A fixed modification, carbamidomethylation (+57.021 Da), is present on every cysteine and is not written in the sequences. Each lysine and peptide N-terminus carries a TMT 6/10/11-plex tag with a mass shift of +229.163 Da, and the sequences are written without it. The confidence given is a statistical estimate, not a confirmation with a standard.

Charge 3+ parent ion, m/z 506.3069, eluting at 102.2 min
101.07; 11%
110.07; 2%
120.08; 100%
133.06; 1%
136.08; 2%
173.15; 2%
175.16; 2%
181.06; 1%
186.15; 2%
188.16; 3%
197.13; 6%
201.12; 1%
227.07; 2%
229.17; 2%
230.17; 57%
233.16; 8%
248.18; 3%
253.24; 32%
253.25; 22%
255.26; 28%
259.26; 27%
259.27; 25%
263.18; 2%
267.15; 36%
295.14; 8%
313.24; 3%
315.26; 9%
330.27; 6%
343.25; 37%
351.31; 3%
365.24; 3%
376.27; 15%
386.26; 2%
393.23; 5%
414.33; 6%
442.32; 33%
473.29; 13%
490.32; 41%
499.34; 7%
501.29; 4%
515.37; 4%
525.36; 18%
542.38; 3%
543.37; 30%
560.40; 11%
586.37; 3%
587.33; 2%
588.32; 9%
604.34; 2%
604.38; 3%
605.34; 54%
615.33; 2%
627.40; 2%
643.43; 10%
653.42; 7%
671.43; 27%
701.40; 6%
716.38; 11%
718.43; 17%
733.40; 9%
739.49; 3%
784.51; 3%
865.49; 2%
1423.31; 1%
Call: LVTQIQDNK (99%)
Chemical formula: C61[13C]8H119N15[15N]2O20
Theoretical neutral mass: 1515.9026 Da
Mass error: -2.5 ppm
Explained intensity: 50%
Bond coverage: 8 of 8
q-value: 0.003
Source protein: Mitochondrial import receptor subunit TOM40 (MGAL_10B074369, A0A8B6EVJ7)
Protein positions: 148-156
Organism: Mytilus galloprovincialis
Precursor neutral mass: 1515.899 Da
Annotated peaks:
m/z 376.27: y1
m/z 490.32: y2
m/z 605.34: y3
m/z 733.40: y4
m/z 343.25: b1
m/z 442.32: b2
m/z 543.37: b3
m/z 671.43: b4
m/z 784.51: b5
m/z 473.29: y2-NH3
m/z 587.33: y3-H2O
m/z 588.32: y3-NH3
m/z 716.38: y4-NH3
m/z 525.36: b3-H2O
m/z 653.42: b4-H2O
m/z 315.26: a1
m/z 414.33: a2
m/z 515.37: a3
m/z 643.43: a4
m/z 201.12: internal-VT
m/z 101.07: immonium Q
m/z 230.17: cleaved tag

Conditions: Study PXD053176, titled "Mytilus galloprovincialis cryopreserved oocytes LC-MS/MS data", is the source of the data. Sampled organism(s): Mytilus galloprovincialis. The protease used was trypsin. Instrument = LTQ Orbitrap Elite.